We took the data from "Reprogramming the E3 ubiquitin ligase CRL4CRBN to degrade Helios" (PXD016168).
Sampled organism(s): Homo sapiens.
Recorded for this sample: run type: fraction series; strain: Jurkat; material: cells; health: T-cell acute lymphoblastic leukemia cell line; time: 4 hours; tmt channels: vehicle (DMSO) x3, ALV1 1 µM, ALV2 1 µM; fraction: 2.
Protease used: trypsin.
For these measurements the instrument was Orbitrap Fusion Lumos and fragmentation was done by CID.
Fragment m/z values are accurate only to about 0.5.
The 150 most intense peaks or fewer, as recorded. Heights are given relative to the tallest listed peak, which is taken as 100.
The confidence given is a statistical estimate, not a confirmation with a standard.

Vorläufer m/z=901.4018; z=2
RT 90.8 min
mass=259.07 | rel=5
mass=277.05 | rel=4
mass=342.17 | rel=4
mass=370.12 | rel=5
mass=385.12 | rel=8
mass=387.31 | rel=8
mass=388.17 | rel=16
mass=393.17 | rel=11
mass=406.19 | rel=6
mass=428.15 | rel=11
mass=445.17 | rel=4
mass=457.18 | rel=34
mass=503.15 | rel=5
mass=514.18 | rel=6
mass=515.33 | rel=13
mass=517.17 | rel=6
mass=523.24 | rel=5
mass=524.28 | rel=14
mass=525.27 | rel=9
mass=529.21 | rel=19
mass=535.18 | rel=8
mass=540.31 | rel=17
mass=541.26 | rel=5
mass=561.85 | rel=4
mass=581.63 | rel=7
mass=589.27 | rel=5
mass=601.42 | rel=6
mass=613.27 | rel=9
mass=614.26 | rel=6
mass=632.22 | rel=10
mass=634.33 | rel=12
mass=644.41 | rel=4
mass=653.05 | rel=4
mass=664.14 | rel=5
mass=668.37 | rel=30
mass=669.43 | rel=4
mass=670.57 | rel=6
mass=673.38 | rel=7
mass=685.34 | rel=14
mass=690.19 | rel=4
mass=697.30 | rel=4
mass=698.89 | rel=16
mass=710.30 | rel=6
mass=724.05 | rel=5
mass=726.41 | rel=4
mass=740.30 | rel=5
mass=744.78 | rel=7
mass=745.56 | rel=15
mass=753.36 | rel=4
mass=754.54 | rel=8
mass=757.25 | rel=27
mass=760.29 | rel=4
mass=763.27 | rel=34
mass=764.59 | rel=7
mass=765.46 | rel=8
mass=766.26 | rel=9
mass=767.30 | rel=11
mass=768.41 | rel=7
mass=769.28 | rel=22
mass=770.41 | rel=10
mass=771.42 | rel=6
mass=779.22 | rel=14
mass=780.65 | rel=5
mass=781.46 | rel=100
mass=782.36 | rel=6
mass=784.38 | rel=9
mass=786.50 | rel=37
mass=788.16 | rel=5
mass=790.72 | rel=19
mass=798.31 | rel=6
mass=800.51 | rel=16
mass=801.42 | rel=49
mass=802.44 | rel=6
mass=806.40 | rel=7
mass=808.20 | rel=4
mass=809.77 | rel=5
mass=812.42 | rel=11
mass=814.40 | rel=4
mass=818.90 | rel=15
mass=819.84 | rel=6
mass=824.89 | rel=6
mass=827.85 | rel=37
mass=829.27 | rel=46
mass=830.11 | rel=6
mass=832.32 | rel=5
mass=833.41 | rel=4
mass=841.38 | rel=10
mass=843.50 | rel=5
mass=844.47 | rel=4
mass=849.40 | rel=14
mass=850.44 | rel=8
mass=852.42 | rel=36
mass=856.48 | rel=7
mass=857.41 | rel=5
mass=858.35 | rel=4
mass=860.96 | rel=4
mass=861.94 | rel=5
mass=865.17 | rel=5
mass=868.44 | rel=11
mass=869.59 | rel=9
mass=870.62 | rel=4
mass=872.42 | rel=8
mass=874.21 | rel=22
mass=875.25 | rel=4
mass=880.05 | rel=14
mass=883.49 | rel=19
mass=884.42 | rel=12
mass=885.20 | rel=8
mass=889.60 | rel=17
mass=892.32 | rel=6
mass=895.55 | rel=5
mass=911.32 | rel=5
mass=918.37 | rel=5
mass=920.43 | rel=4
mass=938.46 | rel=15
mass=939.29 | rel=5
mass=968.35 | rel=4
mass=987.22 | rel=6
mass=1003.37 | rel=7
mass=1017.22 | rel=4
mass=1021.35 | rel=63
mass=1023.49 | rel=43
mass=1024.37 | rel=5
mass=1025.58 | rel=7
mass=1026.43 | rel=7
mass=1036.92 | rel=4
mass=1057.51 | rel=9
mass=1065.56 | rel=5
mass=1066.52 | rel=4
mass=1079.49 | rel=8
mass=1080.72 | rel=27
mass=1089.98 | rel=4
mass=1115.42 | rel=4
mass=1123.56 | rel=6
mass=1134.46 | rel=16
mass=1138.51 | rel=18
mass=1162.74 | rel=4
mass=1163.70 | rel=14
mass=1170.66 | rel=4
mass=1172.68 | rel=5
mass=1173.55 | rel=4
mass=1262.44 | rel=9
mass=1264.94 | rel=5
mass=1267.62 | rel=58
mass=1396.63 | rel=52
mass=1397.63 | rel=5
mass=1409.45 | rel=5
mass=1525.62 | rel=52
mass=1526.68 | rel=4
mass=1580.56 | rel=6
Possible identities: {"(+229.16)-YFQINQDEEEEE": "99%"}
Modifications: a TMT 6/10/11-plex tag on the N-terminus | Theoretical neutral mass: 1800.7893 Da | Error: -0.1 ppm | Share of listed intensity explained: 33% | Cleavages seen: 10 of 11 | Protein match: Large ribosomal subunit protein eL22 (RPL22, P35268) | Protein positions: 114-125 | Species: Homo sapiens | Observed mass: 1800.789 Da | Order not shown by the fragments: none
Assigned peaks:
| m/z | ion |
|---|---|
| 781.46 | b4 |
| 1021.35 | y8 |
| 1267.62 | b8 |
| 1396.63 | b9 |
| 1525.62 | b10 |
| 1023.49 | b6 |
| 668.37 | b3 |
| 1138.51 | b7 |
| 540.31 | b2 |
| 1134.46 | y9 |
| 388.17 | y3-H2O |
| 779.22 | y6 |
| 393.17 | b1 |
| 1262.44 | y10 |
| 535.18 | y4 |
| 1003.37 | y8-H2O |
| 782.36 | b4 iso1 |
| 406.19 | y3 |
| 517.17 | y4-H2O |
| 259.07 | y2-H2O |
| 664.14 | y5 |
| 541.26 | b2 iso1 |
| 895.55 | b5 |
| 1397.63 | b9 iso1 |
| 1024.37 | b6 iso1 |
| 277.05 | y2 |
| 669.43 | b3 iso1 |
| 1526.68 | b10 iso1 |
| 753.36 | a4 |